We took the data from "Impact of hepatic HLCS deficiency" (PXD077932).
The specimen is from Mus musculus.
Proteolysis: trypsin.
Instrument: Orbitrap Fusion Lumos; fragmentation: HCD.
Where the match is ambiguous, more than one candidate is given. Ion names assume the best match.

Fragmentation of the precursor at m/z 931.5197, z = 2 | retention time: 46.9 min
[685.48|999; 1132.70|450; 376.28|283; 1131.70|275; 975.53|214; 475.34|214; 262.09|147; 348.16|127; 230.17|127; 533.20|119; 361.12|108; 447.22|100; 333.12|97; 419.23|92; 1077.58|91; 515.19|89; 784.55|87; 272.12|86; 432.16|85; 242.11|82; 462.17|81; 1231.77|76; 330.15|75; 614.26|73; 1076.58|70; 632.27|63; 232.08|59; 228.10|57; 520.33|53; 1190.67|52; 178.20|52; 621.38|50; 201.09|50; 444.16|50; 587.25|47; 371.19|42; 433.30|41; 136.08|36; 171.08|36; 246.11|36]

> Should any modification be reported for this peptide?
Yes, this peptide carries carbamidomethylation on C2 and a TMT 6/10/11-plex tag on K15.

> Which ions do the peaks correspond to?
136.08: Imm-Y; 201.09: int AE; 230.17: intact tag; 232.08: int C[Carbamidomethyl]A; 262.09: b2+; 272.12: int AEA; 330.15: int PSY-H2O; 333.12: b3+; 348.16: int PSY; 361.12: int C[Carbamidomethyl]AE; 371.19: int AEAV; 376.28: y1+; 432.16: int C[Carbamidomethyl]AEA; 444.16: b4-H2O+; 447.22: int VPSY; 462.17: b4+; 475.34: y2+; 515.19: b5-H2O+; 533.20: b5+; 614.26: b6-H2O+; 632.27: b6+; 685.48: y4+; 784.55: y5+; 1131.70: y8+

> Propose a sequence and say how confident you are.
TC[Carbamidomethyl]AEAVVPSYVPIVK[TMT6plex] [very strong]

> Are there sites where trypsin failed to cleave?
None present.

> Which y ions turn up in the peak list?
y1, y2, y4, y5 and y8.

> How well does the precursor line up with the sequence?
m/z (calc) = 931.5184; error = +1.4 ppm.

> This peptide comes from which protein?
Oxygen-dependent coproporphyrinogen-III oxidase, mitochondrial (Cpox, P36552), residues 345 to 359.